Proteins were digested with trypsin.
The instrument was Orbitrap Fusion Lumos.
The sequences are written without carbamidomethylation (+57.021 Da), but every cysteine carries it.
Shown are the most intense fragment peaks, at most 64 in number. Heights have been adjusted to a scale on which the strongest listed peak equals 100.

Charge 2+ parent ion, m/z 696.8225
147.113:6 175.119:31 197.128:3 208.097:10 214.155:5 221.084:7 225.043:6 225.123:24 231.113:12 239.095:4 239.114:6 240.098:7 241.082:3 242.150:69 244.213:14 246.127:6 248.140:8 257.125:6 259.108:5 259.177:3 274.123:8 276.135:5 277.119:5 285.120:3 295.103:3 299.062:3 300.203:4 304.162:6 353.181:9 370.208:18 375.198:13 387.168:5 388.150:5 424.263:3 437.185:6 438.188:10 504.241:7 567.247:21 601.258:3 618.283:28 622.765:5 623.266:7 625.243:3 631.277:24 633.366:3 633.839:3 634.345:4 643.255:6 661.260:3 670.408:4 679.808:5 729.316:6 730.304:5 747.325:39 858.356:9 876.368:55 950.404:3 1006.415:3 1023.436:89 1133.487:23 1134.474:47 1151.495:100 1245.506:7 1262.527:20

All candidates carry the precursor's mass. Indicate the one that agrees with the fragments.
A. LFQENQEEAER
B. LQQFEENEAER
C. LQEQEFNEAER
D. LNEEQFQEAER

Option B: LQQFEENEAER. b and y ions matched: 5 for A, 11 for B, 7 for C and 4 for D.

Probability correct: 0.99
Interpreted peaks: 175.119 y1, 214.155 a2, 225.123 b2-NH3, 242.150 b2, 248.140 int(QF-CO), 257.125 int(QQ), 259.108 int(FE-H2O), 276.135 int(QF), 277.119 int(FE), 304.162 y2, 353.181 b3-NH3, 370.208 b3, 375.198 y3, 504.241 y4, 567.247 y9-H2O^2+, 601.258 y5-NH3, 618.283 y5, 631.277 y10-H2O^2+, 729.316 y6-H2O, 730.304 y6-NH3, 747.325 y6, 858.356 y7-H2O, 876.368 y7, 1006.415 y8-NH3, 1023.436 y8, 1133.487 y9-H2O, 1134.474 y9-NH3, 1151.495 y9, 1262.527 y10-NH3